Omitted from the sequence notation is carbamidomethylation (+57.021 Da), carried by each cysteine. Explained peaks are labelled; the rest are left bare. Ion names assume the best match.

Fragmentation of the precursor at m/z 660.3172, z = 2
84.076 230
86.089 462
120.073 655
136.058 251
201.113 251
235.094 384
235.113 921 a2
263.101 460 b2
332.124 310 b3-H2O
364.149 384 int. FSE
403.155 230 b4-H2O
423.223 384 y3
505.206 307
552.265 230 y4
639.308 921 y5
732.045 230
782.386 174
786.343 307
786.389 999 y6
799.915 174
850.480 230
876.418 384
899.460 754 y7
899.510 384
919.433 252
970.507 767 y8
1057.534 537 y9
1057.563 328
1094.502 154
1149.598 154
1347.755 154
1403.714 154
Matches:
1. DFSALFSEFEK 99%
Mods: none | Calculated mass: 1318.6081 Da | Error: +8.9 ppm | Backbone bonds with an ion: 7 of 10 | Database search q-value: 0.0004 | From protein: Putative peroxiredoxin bcp (bcp, P55979) | Protein positions: 52-62 | Protein's organism: Helicobacter pylori | Order not shown by the fragments: D1-F2, F9-K11

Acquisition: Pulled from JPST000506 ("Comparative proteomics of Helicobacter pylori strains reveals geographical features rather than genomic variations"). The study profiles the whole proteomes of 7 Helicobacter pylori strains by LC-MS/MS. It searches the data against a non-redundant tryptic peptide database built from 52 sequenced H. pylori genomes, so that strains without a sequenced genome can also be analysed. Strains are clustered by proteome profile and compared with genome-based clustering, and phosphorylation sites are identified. Sample conditions: organism: Helicobacter pylori. For digestion, trypsin was used.